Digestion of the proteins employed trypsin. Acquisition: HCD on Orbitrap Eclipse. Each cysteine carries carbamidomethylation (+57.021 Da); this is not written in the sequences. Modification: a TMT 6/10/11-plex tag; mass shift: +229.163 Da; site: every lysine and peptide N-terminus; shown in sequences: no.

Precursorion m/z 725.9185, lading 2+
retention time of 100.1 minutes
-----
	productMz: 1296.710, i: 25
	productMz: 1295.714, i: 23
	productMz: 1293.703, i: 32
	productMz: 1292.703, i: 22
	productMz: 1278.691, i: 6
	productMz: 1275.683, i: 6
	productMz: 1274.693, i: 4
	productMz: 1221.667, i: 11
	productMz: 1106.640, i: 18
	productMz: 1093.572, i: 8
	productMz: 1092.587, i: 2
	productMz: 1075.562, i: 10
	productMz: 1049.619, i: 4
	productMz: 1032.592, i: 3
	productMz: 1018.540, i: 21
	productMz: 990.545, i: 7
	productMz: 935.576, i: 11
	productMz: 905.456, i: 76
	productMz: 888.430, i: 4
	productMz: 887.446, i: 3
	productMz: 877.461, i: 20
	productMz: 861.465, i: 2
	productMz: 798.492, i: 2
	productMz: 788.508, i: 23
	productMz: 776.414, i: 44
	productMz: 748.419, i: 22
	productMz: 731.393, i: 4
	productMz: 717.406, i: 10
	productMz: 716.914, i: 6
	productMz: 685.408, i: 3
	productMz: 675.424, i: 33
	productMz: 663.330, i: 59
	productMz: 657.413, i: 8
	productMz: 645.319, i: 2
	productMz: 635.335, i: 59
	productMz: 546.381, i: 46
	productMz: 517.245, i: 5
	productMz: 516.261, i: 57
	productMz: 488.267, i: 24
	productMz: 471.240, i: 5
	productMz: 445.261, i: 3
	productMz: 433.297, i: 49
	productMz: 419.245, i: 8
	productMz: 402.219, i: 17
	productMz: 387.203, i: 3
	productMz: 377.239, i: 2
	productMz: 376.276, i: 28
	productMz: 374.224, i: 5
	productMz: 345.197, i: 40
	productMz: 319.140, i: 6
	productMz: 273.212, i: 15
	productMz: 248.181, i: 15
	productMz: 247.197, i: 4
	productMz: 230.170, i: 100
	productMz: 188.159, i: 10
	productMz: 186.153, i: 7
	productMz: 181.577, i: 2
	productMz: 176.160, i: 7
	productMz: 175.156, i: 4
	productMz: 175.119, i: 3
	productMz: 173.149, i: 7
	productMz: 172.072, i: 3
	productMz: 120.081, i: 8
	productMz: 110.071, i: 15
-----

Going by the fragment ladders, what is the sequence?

The precursor ion at m/z 725.9185 carries charge 2+, so its neutral mass is 1449.822 Da.

y series, read from the C-terminus, starting from water plus a proton (19.018):
y1 376.276: +357.258 = K(+229.16)
y2 433.297: +57.021 = G
y3 546.381: +113.084 = L/I
y4 675.424: +129.043 = E
y5 788.508: +113.084 = L/I
y6 935.576: +147.068 = F
y7 1049.619: +114.043 = N
y8 1106.640: +57.021 = G
Remainder from the last y ion to MH+: 344.19 = D with the terminal +229.16

Start at 1.007 (a proton) and follow the b series from the N-terminus:
b1 345.197: +344.190 = D with the terminal +229.16
b2 402.219: +57.022 = G
b3 516.261: +114.042 = N
b4 663.330: +147.069 = F
b5 776.414: +113.084 = L/I
b6 905.456: +129.042 = E
b7 1018.540: +113.084 = L/I
b8 1075.562: +57.022 = G
Last b ion to whole peptide (MH+, less water): 357.26 = K(+229.16)

The matched peptide reads DGNFLELGK and has a calculated mass of 1449.823 Da. Caveat: nothing in these steps tells L from I.

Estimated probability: 0.99
Fragment annotation:
- intact tag, 230.170
- b(6), 905.456
- a(4), 635.335
- b(4), 663.330
- b(3), 516.261
- y(2), 433.297
- y(3), 546.381
- b(5), 776.414
- b(1), 345.197
- y(4), 675.424
- y(1), 376.276
- a(3), 488.267
- y(5), 788.508
- a(5), 748.419
- b(7), 1018.540
- a(6), 877.461
- y(8), 1106.640
- b(2), 402.219
- y(6), 935.576
- b(8), 1075.562
- parent-NH3²⁺, 717.406
- immonium F, 120.081
- y(4)-H2O, 657.413
- a(7), 990.545
- int GNF, 319.140
- parent-H2O²⁺, 716.914
- a(2), 374.224
- b(6)-NH3, 888.430
- y(7), 1049.619
- b(6)-H2O, 887.446
- y(7)-NH3, 1032.592
- int GN, 172.072
- b(4)-H2O, 645.319